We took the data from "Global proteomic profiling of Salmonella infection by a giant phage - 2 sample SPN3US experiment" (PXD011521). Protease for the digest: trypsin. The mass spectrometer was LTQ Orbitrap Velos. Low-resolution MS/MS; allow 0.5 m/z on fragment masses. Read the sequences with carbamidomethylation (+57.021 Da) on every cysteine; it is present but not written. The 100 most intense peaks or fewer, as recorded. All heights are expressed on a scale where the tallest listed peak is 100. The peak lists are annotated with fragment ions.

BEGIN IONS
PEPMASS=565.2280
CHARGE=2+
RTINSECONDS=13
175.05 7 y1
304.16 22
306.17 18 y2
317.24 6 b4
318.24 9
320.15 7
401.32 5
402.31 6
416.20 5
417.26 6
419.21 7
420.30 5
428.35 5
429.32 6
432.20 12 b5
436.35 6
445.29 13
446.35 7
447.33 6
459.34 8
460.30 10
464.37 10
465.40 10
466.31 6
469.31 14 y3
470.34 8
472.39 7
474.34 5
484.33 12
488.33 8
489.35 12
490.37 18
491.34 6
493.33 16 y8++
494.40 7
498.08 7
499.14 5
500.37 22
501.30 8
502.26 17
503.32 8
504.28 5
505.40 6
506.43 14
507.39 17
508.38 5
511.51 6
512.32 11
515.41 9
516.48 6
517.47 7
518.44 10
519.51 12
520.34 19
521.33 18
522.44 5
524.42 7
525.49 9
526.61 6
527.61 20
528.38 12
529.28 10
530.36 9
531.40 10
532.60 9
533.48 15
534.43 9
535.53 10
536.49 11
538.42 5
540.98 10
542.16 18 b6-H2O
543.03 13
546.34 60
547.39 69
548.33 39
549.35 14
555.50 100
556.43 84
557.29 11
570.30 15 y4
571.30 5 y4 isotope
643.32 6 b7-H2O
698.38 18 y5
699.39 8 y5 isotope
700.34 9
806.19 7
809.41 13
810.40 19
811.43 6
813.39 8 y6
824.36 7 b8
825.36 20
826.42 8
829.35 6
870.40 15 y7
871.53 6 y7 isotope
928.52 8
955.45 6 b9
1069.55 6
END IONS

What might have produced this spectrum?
{"GSDGDQTYMR": "99%"}

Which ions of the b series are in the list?
b4, b5, b8 and b9.